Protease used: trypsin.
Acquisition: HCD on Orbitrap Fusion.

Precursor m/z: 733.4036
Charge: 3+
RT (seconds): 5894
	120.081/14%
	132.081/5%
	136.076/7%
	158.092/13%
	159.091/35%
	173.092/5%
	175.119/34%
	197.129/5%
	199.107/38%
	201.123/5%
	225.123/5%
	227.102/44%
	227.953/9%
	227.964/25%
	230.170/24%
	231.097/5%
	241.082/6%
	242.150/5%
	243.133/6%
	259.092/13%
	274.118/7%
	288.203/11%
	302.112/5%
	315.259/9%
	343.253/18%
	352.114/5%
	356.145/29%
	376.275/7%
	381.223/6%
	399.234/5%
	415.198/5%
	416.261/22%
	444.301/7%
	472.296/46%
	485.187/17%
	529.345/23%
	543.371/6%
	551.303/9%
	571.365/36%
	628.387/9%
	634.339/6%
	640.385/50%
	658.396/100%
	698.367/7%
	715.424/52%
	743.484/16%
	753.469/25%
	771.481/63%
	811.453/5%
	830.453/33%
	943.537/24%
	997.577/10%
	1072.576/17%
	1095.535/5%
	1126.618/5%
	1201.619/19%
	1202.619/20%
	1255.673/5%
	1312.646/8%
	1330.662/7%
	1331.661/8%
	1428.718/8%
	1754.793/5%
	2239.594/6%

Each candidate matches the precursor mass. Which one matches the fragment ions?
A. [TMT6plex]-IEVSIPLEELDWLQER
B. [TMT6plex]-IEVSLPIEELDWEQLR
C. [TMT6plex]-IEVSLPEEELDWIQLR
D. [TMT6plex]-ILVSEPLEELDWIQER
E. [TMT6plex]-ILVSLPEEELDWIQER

Candidate C. b and y ions that find a matching peak: 7 for A, 9 for B, 17 for C, 4 for D and 2 for E.

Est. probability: 0.99
Labelled peaks: y1-NH3 (158.09); immonium W (159.09); y1 (175.12); int. PE-CO (199.11); int. SL (201.12); int. EL-H2O (225.12); int. PE (227.10); tag ion (230.17); int. EE-CO (231.10); int. EE-H2O (241.08); int. IQ (242.15); int. EL (243.13); int. EE (259.09); int. DW-CO (274.12); y2 (288.20); int. DW (302.11); a1 (315.26); b1 (343.25); int. PEE (356.15); y3-NH3 (399.23); int. LDW (415.20); y3 (416.26); a2 (444.30); b2 (472.30); int. PEEE (485.19); y4 (529.35); a3 (543.37); b3 (571.37); b4-H2O (640.39); b4 (658.40); y5 (715.42); a5 (743.48); b5-H2O (753.47); b5 (771.48); y6 (830.45); y7 (943.54); b7 (997.58); y8 (1072.58); b8 (1126.62); y9 (1201.62); y9 isotope (1202.62); y10-H2O (1312.65); y10 (1330.66); y10 isotope (1331.66)